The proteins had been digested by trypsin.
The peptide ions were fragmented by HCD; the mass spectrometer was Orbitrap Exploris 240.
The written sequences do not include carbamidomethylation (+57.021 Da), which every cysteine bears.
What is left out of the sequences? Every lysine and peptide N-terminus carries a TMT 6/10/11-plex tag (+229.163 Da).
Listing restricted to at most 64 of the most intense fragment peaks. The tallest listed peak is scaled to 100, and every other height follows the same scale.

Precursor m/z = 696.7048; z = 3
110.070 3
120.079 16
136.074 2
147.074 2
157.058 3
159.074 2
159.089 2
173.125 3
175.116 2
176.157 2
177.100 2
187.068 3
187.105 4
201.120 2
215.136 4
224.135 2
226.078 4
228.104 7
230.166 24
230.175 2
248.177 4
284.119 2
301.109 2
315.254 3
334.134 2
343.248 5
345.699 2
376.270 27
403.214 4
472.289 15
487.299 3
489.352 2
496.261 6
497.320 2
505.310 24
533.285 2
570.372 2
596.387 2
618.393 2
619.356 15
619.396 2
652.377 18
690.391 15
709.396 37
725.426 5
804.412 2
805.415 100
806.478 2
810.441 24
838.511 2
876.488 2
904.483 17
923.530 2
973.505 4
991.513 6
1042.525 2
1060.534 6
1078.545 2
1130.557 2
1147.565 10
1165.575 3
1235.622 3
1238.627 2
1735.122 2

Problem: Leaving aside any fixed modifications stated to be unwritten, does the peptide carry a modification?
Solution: None.

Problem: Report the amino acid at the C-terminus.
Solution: K, that is, lysine.

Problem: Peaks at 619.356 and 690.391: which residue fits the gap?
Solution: The distance between the peaks is 71.035, which fits the residue mass of alanine (A), 71.037.

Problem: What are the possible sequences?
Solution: IEFADVSSSLTGFEK (confidence 99%)

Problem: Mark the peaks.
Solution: [(805.415, "b5"), (709.396, "y4"), (376.270, "y1"), (505.310, "y2"), (230.166, "intact tag"), (810.441, "y5"), (652.377, "y3"), (904.483, "b6"), (120.079, "imm(F)"), (690.391, "b4"), (472.289, "b2"), (619.356, "b3"), (1147.565, "b9-18"), (1060.534, "b8-18"), (991.513, "b7"), (343.248, "b1"), (973.505, "b7-18"), (215.136, "int LT"), (187.105, "int VS"), (1165.575, "b9"), (315.254, "a1"), (487.299, "y2-18"), (173.125, "int SL-28"), (187.068, "int AD"), (1078.545, "b8"), (201.120, "int SL"), (876.488, "a6"), (334.134, "int FAD"), (923.530, "y6"), (159.074, "int TG")]